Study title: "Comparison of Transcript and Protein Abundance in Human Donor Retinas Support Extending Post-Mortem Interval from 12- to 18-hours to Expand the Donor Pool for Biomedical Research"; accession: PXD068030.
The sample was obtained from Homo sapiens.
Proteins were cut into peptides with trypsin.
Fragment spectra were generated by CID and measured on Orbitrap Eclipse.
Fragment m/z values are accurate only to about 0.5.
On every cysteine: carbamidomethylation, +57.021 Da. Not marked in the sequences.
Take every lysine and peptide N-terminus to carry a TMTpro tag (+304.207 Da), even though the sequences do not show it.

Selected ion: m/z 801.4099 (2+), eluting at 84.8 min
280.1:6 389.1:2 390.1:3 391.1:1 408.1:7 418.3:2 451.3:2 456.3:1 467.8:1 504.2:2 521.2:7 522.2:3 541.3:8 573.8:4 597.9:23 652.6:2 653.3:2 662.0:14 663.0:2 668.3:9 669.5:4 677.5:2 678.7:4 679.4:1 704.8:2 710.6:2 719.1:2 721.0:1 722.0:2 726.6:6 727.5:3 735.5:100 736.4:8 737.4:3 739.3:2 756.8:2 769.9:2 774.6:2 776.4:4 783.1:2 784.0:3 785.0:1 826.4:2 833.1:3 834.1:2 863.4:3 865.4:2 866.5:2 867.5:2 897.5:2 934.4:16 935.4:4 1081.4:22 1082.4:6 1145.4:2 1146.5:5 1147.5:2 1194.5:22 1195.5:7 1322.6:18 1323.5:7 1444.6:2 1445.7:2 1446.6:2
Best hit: LDENSAFLQFN, 99%
Modifications: only the fixed ones; Molecular formula: C66[13C]7H109N15[15N]2O23; Calculated mass: 1600.8058 Da; Error: -0.3 ppm; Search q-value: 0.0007; Source protein: Spectrin alpha chain, non-erythrocytic 1 (SPTAN1, Q13813); Location: 1972-1982; Measured neutral mass: 1600.805 Da; Residues the ladder does not order: L1-N4
Labelled peaks:
| m/z | ion |
|---|---|
| 280.1 | y2 +FN |
| 408.1 | y3 +Q |
| 521.2 | y4 +L |
| 668.3 | y5 +F |
| 776.4 | b4 |
| 863.4 | b5 +S |
| 934.4 | b6 +A |
| 1081.4 | b7 +F |
| 1194.5 | b8 +L |
| 1322.6 | b9 +Q |
| 735.5 | b10²⁺ +F |
| 522.2 | y4 iso1 |
| 935.4 | b6 iso1 |
| 1082.4 | b7 iso1 |
| 1195.5 | b8 iso1 |
| 1323.5 | b9 iso1 |